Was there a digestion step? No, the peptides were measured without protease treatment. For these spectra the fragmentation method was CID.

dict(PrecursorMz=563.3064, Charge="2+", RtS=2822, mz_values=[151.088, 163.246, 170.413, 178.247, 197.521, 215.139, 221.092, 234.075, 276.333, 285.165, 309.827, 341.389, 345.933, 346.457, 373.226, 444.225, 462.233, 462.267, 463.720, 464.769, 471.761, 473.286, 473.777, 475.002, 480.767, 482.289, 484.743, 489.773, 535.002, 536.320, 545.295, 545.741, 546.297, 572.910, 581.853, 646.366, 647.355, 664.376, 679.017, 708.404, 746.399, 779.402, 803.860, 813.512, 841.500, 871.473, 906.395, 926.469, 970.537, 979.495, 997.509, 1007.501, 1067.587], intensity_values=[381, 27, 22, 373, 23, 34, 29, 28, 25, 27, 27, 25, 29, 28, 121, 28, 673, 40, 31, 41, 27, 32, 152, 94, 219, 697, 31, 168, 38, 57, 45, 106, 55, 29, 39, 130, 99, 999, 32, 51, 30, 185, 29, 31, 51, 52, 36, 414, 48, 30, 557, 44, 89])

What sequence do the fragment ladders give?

Given a precursor m/z of 563.3064 and a charge of 2+, the neutral mass equals 1124.598 Da.

For the y series, read from the C-terminus and start from water plus a proton (19.018):
y ion 536.320: +517.302 = a gap (residues unknown)
y ion 664.376: +128.056 = Q
y ion 779.402: +115.026 = D
y ion 926.469: +147.067 = F
y ion 997.509: +71.040 = A
The last y ion falls 128.10 short of MH+, which corresponds to K

The b ladder begins at 1.007 (a proton) and is read from the N-terminus:
b ion 462.233: +461.226 = a gap (residues unknown)
b ion 746.399: +284.166 = a mass that would fit Q + R
How far from the last b ion to MH+ minus water? 361.20 = a gap (residues unknown)

Across the two ladders, b 746.399 to the complement of y 536.320: 156.11 = R

What the steps support is KAFDQR<gap 361.20>; they leave the rest open.

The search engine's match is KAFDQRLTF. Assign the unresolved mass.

LTF accounts for the 361.20 gap (calc. 361.200).
The whole peptide comes to 1124.598 Da, against 1124.598 measured.

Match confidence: very strong, 99%
Interpreted peaks: 215.139 is internal LT; 285.165 is internal QR; 444.225 is b4-H2O; 462.233 is b4; 471.761 is b8-H2O 2+; 480.767 is b8 2+; 536.320 is y4; 646.366 is y5-H2O; 647.355 is y5-NH3; 664.376 is y5; 746.399 is b6; 779.402 is y6; 926.469 is y7; 979.495 is y8-H2O; 997.509 is y8